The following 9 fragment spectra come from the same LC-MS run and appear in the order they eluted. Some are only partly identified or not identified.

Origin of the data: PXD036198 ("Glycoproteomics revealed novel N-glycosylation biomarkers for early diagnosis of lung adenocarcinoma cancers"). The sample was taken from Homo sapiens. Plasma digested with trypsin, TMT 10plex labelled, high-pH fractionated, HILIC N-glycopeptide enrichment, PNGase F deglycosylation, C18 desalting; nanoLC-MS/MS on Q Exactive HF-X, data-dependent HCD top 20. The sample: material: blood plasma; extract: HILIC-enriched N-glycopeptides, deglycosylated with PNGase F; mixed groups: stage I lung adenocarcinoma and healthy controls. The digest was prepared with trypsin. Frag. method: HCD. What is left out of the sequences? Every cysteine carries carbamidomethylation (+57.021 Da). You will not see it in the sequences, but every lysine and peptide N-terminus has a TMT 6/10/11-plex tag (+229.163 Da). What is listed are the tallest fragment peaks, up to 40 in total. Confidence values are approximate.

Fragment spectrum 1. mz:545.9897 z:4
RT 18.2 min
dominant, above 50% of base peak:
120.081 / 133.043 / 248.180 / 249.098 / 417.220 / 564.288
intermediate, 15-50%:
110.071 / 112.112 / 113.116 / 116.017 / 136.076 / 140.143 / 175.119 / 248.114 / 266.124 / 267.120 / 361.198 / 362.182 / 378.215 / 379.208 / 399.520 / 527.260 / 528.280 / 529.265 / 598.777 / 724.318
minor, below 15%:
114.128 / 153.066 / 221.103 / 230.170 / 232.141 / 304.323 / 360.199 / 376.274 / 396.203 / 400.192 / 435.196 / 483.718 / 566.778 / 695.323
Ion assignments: {"y1 +R": 175.119, "y2 +G": 232.141, "y3 +Q": 360.199, "y4 +G": 417.220, "y5 +F": 564.288, "y6 +C": 724.318, "b6++": 483.718, "y4-NH3": 400.192, "imm. H": 110.071, "imm. F": 120.081, "imm. C(cam)": 133.043, "tag ion": 230.170}
Possible sequences:
- HEEGHM(ox)LN(deam)CTCFGQGR as its M+2 isotope, probability 45%
- HEEGHM(ox)LNCTCFGQGR as its M+3 isotope, probability 45%
Deamidation and a 13C precursor both add about 1 Da.

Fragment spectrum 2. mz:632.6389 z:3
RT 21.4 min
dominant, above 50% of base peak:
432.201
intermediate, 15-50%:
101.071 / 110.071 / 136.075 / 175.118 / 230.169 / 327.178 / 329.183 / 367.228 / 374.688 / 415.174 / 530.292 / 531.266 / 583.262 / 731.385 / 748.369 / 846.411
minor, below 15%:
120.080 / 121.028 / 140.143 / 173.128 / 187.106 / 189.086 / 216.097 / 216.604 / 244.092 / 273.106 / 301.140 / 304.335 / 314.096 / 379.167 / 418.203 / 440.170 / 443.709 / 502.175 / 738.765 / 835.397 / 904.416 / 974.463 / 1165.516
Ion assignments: {"y1 +R": 175.118, "y3 +PC": 432.201, "y3++": 216.604, "y4 +V": 531.266, "y6 +VT": 731.385, "y7 +D": 846.411, "y8 +Q": 974.463, "b1 +H": 367.228, "b2 +Y": 530.292, "y3-NH3": 415.174, "internal SQ": 216.097, "internal QD": 244.092, "imm. Q": 101.071, "imm. H": 110.071, "imm. Y": 136.075, "tag ion": 230.169}
Possible sequences:
- HYTN(deam)SSQDVTVPCR as its M+2 isotope, probability 50%
- HYTNSSQDVTVPCR as its M+3 isotope, probability 35%
- none of these, probability 15%
Deamidation and a 13C precursor both add about 1 Da.

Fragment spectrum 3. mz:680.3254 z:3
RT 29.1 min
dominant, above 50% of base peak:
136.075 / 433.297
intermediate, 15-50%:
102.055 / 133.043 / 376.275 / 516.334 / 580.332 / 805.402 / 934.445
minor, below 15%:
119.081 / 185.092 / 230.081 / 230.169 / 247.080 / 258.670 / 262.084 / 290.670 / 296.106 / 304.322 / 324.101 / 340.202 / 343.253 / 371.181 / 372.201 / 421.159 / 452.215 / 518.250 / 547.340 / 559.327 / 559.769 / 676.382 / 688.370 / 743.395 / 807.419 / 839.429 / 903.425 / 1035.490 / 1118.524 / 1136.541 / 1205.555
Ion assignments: {"y1 +K": 376.275, "y2 +G": 433.297, "y3 +M(ox)": 580.332, "y3++": 290.670, "y4 +Y": 743.395, "y4++": 372.201, "y5 +C": 903.425, "y5++": 452.215, "b1 +I": 343.253, "b3 +SE": 559.327, "b4 +E": 688.370, "y3-CH4SO": 516.334, "y3-CH4SO++": 258.670, "y4-CH4SO++": 340.202, "y5-CH4SO": 839.429, "internal TC": 262.084, "internal CY-CO": 296.106, "internal CY": 324.101, "imm. E": 102.055, "imm. C(cam)": 133.043, "imm. Y": 136.075, "tag ion": 230.169}
Possible sequences:
- ISEEN(deam)ETTCYM(ox)GK as its M+2 isotope, probability 45%
- ISEENETTCYM(ox)GK as its M+3 isotope, probability 45%
Deamidation and a 13C precursor both add about 1 Da.

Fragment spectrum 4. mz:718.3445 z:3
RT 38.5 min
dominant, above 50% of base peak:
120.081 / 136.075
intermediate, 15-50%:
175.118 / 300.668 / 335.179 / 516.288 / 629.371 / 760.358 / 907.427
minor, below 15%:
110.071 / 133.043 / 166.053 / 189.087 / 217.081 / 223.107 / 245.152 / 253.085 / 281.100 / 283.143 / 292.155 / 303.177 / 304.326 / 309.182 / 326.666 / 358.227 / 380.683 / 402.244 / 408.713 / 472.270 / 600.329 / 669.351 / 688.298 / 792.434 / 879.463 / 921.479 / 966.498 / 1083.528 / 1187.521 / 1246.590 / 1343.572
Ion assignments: {"y1 +R": 175.118, "y2 +Q": 303.177, "y3 +V": 402.244, "y4 +N": 516.288, "y5 +L": 629.371, "y6 +Y": 792.434, "y7 +S": 879.463, "y8 +S": 966.498, "b1 +Q": 358.227, "b2 +N": 472.270, "b3 +Q": 600.329, "b4 +C": 760.358, "b5 +F": 907.427, "imm. F": 120.081, "imm. C(cam)": 133.043, "imm. Y": 136.075}
Possible sequences:
- QNQCFYN(deam)SSYLNVQR as its M+2 isotope, probability 50%
- QNQCFYNSSYLNVQR as its M+3 isotope, probability 35%
Deamidation and a 13C precursor both add about 1 Da.

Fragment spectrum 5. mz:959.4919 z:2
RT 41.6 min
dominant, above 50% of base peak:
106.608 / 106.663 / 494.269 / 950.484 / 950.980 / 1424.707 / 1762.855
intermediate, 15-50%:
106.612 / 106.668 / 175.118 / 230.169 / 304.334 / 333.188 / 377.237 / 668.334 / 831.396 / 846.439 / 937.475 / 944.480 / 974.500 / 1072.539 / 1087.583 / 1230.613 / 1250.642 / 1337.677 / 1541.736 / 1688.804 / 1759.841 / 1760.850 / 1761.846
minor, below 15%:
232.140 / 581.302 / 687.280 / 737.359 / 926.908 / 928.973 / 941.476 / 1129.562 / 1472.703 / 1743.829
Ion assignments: {"y1 +R": 175.118, "y2 +G": 232.140, "y3 +T": 333.188, "y8": 846.439, "y9 +Q": 974.500, "y10 +L": 1087.583, "y11 +Y": 1250.642, "y12 +S": 1337.677, "y13 +S": 1424.707, "b1 +F": 377.237, "tag ion": 230.169}
Possible sequences:
- FNSSYLQGTNQITGR as its M+3 isotope, probability 85%
- FN(deam)SSYLQGTNQITGR as its M+2 isotope, probability 15%
Deamidation and a 13C precursor both add about 1 Da.

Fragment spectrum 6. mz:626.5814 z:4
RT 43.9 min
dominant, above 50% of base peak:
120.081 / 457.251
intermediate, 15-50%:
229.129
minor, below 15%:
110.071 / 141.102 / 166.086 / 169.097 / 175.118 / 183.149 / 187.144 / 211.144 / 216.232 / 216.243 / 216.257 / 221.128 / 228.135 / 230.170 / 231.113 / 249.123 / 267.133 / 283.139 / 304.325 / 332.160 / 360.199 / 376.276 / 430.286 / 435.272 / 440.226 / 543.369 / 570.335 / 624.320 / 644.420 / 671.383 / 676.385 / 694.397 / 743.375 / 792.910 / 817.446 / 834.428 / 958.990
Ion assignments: {"y1 +R": 175.118, "y3 +AN": 360.199, "y4 +P": 457.251, "y4++": 229.129, "y5 +I": 570.335, "y6 +T": 671.383, "b2 +TV": 430.286, "b3 +L": 543.369, "b4 +T": 644.420, "y4-NH3": 440.226, "internal PA-CO": 141.102, "internal PA": 169.097, "internal IP-CO": 183.149, "internal IP": 211.144, "internal TF-CO": 221.128, "internal TF-H2O": 231.113, "internal TF": 249.123, "internal PAN": 283.139, "imm. H": 110.071, "imm. F": 120.081, "tag ion": 230.170}
Possible sequences:
- TVLTPATN(deam)HM(ox)GNVTFTIPANR as its M+2 isotope, probability 35%
- TVLTPATNHM(ox)GN(deam)VTFTIPANR as its M+2 isotope, probability 30%
- TVLTPATNHM(ox)GNVTFTIPANR as its M+3 isotope, probability 25%
- none of these, probability 10%
Deamidation and a 13C precursor both add about 1 Da.

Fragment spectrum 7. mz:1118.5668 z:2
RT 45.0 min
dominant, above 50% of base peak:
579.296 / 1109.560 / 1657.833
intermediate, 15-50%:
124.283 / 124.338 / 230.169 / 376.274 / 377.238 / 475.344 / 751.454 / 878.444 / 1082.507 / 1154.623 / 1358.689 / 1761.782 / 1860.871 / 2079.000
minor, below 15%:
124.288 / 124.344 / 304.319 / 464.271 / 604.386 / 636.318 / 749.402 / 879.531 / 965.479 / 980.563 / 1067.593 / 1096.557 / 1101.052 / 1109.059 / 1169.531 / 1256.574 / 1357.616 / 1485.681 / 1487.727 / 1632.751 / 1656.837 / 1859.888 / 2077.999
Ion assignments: {"y1 +K": 376.274, "y2 +V": 475.344, "y3 +E": 604.386, "y4 +F": 751.454, "y6 +TQ": 980.563, "y7 +S": 1067.593, "y8 +S": 1154.623, "b1 +F": 377.238, "b2 +S": 464.271, "b3 +D": 579.296, "b4 +G": 636.318, "b5 +L": 749.402, "b6 +E": 878.444, "b7 +S": 965.479, "parent-NH3++": 1109.059, "tag ion": 230.169, "parent-NH3++ iso1": 1109.560}
Possible sequences:
- FSDGLESN(deam)SSTQFEVK as its M+2 isotope, probability 75%
- FSDGLESNSSTQFEVK as its M+3 isotope, probability 15%
Deamidation and a 13C precursor both add about 1 Da.

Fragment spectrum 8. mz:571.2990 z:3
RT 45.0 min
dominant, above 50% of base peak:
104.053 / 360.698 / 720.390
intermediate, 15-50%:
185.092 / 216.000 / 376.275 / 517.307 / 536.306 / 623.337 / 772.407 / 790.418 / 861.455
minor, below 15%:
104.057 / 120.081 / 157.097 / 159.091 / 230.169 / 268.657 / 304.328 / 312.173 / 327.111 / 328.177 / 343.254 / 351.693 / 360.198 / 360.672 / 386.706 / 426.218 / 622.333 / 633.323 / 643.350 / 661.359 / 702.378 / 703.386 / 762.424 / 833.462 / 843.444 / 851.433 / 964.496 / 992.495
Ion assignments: {"y1 +K": 376.275, "y2 +C": 536.306, "y2++": 268.657, "y3 +S": 623.337, "y3++": 312.173, "y4 +P": 720.390, "y4++": 360.698, "y5 +M": 851.433, "y5++": 426.218, "b1 +L": 343.254, "y4-H2O": 702.378, "y4-H2O++": 351.693, "internal PS-CO": 157.097, "internal PS": 185.092, "imm. M": 104.053, "imm. W": 159.091, "tag ion": 230.169, "y4-H2O iso1": 703.386}
Possible sequences:
- LGN(deam)WSAMPSCK as its M+2 isotope, probability 65%
- LGNWSAMPSCK as its M+3 isotope, probability 25%
Deamidation and a 13C precursor both add about 1 Da.

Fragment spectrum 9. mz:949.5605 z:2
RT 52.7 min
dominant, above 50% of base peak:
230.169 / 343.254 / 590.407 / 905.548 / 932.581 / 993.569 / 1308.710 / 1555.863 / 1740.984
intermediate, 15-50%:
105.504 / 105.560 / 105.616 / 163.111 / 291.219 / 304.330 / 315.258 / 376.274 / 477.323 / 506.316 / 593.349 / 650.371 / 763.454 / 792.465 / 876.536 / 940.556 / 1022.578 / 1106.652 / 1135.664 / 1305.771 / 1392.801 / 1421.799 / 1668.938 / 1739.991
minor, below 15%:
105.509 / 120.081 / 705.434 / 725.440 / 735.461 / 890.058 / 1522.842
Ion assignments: {"y1 +K": 376.274, "y2 +T": 477.323, "y3 +I": 590.407, "y4 +D": 705.434, "y5 +S": 792.465, "y6 +L": 905.548, "b1 +I": 343.254, "b2 +Y": 506.316, "b3 +S": 593.349, "b4 +G": 650.371, "b5 +I": 763.454, "b6 +L": 876.536, "a1": 315.258, "a5": 735.461, "tag ion": 230.169}
Possible sequences:
- IYSGILN(deam)LSDITK as its M+2 isotope, probability 60%
- IYSGILNLSDITK as its M+3 isotope, probability 30%
Deamidation and a 13C precursor both add about 1 Da.